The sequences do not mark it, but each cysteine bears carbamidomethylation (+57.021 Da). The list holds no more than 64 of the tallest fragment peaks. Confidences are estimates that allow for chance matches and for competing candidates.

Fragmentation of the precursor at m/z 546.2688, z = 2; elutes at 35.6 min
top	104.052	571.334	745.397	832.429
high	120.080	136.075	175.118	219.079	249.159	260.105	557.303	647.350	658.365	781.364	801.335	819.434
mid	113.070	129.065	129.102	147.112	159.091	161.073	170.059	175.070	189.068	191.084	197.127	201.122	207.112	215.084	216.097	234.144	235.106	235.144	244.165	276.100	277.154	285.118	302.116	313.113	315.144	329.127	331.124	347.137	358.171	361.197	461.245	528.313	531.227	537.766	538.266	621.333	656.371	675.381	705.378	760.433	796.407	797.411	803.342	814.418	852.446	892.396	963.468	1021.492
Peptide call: AGMSSSPLWR
Reliability: 99%
PTMs: none | Molecular formula: C47H74N14O14S | Calculated monoisotopic mass: 1090.5230 Da | Mass error: +0.1 ppm | Backbone bonds with an ion: 7 of 9 | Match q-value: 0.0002 | Neutral mass: 1090.523 Da | Residues the ladder does not order: A1-G2, P7-L8
Matched peaks:
104.05 immonium M
832.43 y7
745.40 y6
571.33 y4
658.37 y5
175.12 y1
260.11 b3
219.08 internal-MS
347.14 b4
159.09 immonium W
129.07 b2
161.07 internal-GM-28
361.20 y2
191.08 internal-MS-28
329.13 b4-18
276.10 internal-GMS
175.07 internal-SS
814.42 y7-18
189.07 internal-GM
963.47 y8

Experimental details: Digestion: trypsin. Spectra from Orbitrap Fusion, fragmentation method HCD.